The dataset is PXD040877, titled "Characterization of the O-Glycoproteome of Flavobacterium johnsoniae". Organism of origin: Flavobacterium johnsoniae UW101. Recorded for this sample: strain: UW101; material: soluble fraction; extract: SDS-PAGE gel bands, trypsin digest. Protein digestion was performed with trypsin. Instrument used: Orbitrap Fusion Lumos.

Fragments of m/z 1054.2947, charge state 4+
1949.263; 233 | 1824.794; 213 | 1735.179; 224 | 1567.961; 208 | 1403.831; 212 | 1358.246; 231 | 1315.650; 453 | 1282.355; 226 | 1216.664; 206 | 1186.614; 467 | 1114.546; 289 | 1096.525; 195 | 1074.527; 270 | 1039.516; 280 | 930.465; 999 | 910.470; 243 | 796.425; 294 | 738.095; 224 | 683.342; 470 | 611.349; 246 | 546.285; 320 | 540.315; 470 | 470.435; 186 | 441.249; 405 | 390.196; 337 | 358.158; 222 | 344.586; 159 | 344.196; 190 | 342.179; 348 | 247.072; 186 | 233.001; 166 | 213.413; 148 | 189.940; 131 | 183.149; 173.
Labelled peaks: 540.315 = PPFVV internal; 683.342 = y7; 1186.614 = y11; 1315.650 = y12; 441.249 = VPPF internal; 342.179 = y7++; 390.196 = y4; 546.285 = y6; 796.425 = y8; 611.349 = b6; 910.470 = y9; 358.158 = LED internal; 344.196 = PFV internal
Match: LGVPPFVVFQDPSLEDMALKYPITLQELYNIHGVGEGK
Est. probability: 0.60
Neutral mass: 4213.150 Da